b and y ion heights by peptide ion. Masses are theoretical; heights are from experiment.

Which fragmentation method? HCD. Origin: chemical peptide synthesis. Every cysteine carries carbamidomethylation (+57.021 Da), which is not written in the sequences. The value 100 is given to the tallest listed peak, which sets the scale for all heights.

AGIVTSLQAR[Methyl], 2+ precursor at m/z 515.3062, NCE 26
{901.547, 1} y8
{788.462, 46} y7
{770.441, 2} b8
{689.394, 100} y6
{588.346, 39} y5
{529.298, 2} b6
{501.314, 14} y4
{451.277, 2} y8++
{442.266, 8} b5
{394.735, 6} y7++
{388.230, 10} y3
{345.201, 2} y6++
{341.218, 13} b4
{260.172, 4} y2
{242.150, 47} b3
{189.135, 2} y1

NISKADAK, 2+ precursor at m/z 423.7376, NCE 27
{732.425, 5} y7
{700.362, 1} b7
{629.325, 34} b6
{619.341, 100} y6
{532.309, 7} y5
{514.298, 3} b5
{404.214, 10} y4
{366.716, 8} y7++
{333.177, 4} y3
{315.166, 5} b3
{310.174, 3} y6++
{228.134, 19} b2
{218.150, 58} y2
{147.113, 11} y1

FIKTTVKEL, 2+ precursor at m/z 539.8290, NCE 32
{947.556, 3} b8
{931.582, 8} y8
{818.498, 100} y7
{690.419, 66} b6
{591.350, 9} b5
{589.356, 15} y5
{490.302, 12} b4
{488.308, 9} y4
{474.282, 29} b8++
{466.295, 7} y8++
{409.753, 47} y7++
{389.239, 40} y3
{261.160, 17} b2
{132.102, 16} y1

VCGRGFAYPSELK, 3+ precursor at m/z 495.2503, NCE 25
{911.419, 10} b8
{807.425, 3} y7
{748.356, 22} b7
{736.388, 6} y6
{692.838, 100} y12++
{677.319, 3} b6
{612.822, 50} y11++
{573.324, 56} y5
{476.271, 5} y4
{456.213, 4} b8++
{374.682, 6} b7++
{368.697, 5} y6++
{339.163, 2} b6++
{287.166, 19} y5++
{260.197, 9} y2
{260.106, 6} b2
{147.113, 4} y1

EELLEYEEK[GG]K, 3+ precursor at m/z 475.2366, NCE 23
{939.442, 20} y6
{906.409, 2} b7
{810.399, 41} y5
{777.367, 10} b6
{647.830, 3} y9++
{647.336, 42} y4
{614.303, 16} b5
{583.309, 59} y8++
{526.767, 100} y7++
{518.293, 37} y3
{485.261, 8} b4
{470.225, 61} y6++
{405.703, 78} y5++
{372.177, 11} b3
{324.172, 6} y4++
{259.650, 2} y3++
{259.092, 14} b2
{147.113, 7} y1

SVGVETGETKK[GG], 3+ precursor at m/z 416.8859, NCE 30
{1005.521, 3} y8
{906.453, 48} y7
{777.410, 89} y6
{676.362, 100} y5
{619.341, 47} y4
{531.775, 1} y9++
{503.264, 6} y8++
{490.298, 69} y3
{453.730, 3} y7++
{389.251, 36} y2
{343.198, 4} b4
{338.685, 3} y5++
{310.174, 9} y4++
{261.156, 31} y1
{244.129, 29} b3
{187.108, 95} b2
{131.081, 2} y1++

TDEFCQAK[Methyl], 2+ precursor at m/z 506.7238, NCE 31
{911.393, 43} y7
{796.366, 100} y6
{667.323, 96} y5
{520.255, 71} y4
{493.193, 1} b4
{360.224, 21} y3
{346.124, 23} b3
{334.165, 4} y5++
{260.631, 1} y4++
{232.166, 25} y2
{217.082, 87} b2
{161.128, 13} y1

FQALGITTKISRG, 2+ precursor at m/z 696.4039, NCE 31
{1116.674, 70} y11
{1073.635, 4} b10
{1045.636, 37} y10
{932.552, 100} y9
{875.531, 19} y8
{762.447, 55} y7
{661.399, 15} y6
{658.888, 2} b12++
{630.361, 5} b6
{622.870, 16} y12++
{560.352, 8} y5
{558.840, 43} y11++
{523.322, 21} y10++
{517.277, 10} b5
{466.780, 8} y9++
{460.255, 7} b4
{438.269, 4} y8++
{432.257, 16} y4
{381.727, 1} y7++
{347.171, 84} b3
{331.203, 1} y6++
{319.172, 11} y3
{276.134, 84} b2
{232.140, 1} y2

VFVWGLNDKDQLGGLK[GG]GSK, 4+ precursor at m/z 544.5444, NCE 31
{1116.601, 3} y10
{1001.574, 2} y9
{965.013, 1} y17++
{915.479, 40} y16++
{873.515, 8} y8
{822.439, 100} y15++
{793.928, 16} y14++
{760.431, 47} y7
{737.386, 27} y13++
{703.410, 16} y6
{692.701, 2} y18+++
{680.365, 8} y12++
{651.828, 2} b11++
{646.388, 5} y5
{643.678, 6} y17+++
{622.852, 5} y11++
{610.655, 23} y16+++
{589.313, 4} b5
{587.798, 1} b10++
{548.629, 2} y15+++
{533.304, 15} y4
{532.292, 2} b4
{529.621, 1} y14+++
{437.261, 3} y8++
{380.719, 7} y7++
{352.208, 4} y6++
{346.213, 7} b3
{323.698, 3} y5++
{291.166, 13} y3
{267.156, 1} y4++
{247.144, 54} b2
{234.145, 3} y2
{147.113, 3} y1

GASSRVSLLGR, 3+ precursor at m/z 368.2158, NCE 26
{644.409, 3} y6
{545.341, 4} y5
{487.791, 100} y9++
{458.309, 3} y4
{444.275, 11} y8++
{400.759, 2} y7++
{345.224, 10} y3
{232.140, 5} y2
{175.119, 2} y1
{129.066, 6} b2

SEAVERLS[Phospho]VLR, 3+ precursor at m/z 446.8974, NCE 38
{387.271, 11} y3
{288.203, 17} y2
{288.119, 11} b3
{217.082, 76} b2
{175.119, 100} y1

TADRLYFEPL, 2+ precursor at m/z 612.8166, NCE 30
{1052.541, 2} y8
{996.479, 70} b8
{867.436, 14} b7
{720.367, 9} b6
{557.304, 2} b5
{444.220, 2} b4
{229.155, 100} y2
{173.092, 2} b2
{132.102, 4} y1

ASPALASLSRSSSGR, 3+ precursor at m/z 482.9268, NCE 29
{688.368, 3} y14++
{644.852, 92} y13++
{596.326, 84} y12++
{560.807, 100} y11++
{504.265, 56} y10++
{493.237, 2} y5
{468.746, 22} y9++
{425.230, 5} y8++
{368.688, 2} y7++
{327.166, 2} b4
{256.129, 2} b3
{175.119, 2} y1
{159.076, 10} b2